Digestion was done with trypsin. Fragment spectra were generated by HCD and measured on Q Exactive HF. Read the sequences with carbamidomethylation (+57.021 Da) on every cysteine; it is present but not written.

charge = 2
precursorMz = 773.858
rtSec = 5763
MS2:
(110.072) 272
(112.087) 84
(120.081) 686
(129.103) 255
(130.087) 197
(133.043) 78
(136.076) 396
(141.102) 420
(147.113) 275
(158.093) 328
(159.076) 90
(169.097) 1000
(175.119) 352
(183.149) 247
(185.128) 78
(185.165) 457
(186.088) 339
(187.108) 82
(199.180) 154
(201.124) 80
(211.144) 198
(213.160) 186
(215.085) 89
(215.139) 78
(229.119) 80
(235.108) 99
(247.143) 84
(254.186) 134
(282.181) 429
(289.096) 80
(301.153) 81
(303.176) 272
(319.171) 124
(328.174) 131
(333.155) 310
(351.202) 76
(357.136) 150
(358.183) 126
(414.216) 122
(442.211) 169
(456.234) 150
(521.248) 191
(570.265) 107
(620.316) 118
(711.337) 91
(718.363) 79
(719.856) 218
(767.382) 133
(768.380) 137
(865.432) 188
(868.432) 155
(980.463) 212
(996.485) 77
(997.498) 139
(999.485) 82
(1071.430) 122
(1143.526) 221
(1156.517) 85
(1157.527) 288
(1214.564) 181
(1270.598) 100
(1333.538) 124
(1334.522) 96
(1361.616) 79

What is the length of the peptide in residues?
Length: 13 residues.

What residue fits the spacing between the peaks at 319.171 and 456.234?
The residue matching the gap of 137.063 is histidine (H), residue mass 137.059.

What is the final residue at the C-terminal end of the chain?
Arginine, i.e. R.

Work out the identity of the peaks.
175.119 y1, 319.171 y3, 456.234 y4, 718.363 y6, 865.432 y7, 980.463 y8, 1143.526 y9, 1214.564 y10, 1361.616 y11, 186.088 b2, 333.155 b3, 158.093 a2, 110.072 imm. H, 112.087 imm. R-NH3, 120.081 imm. F, 136.076 imm. Y

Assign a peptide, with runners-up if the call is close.
NAFAYDFYVHGSR
Estimated confidence: high
Alternative assignments: nothing close

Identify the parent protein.
Uncharacterized helicase C28H8.3 (C28H8.3, Q09475, Caenorhabditis elegans), residues 1635 to 1647.